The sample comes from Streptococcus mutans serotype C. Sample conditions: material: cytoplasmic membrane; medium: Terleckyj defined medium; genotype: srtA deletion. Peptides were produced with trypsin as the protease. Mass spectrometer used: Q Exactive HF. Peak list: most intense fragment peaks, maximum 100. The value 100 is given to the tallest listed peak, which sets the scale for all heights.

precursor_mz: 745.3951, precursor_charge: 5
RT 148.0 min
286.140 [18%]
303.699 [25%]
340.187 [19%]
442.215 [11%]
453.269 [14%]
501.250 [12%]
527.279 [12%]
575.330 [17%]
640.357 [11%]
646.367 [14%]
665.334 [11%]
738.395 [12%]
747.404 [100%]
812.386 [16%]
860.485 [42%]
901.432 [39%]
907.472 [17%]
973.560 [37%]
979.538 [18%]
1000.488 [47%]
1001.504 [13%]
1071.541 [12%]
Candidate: RTENIESAVAEENASGIPEIIIGDLQILPDAFVAK
Match confidence: 60%
Could also be: another sequence or form 40%
Explained peaks: 286.140 = int(IGD); 340.187 = int(IPE); 442.215 = b8-H2O^2; 453.269 = int(IPEI); 501.250 = b4; 527.279 = b10-H2O^2; 747.404 = y7; 812.386 = b7-H2O; 860.485 = y8; 901.432 = b8; 973.560 = y9; 1000.488 = b9; 1071.541 = b10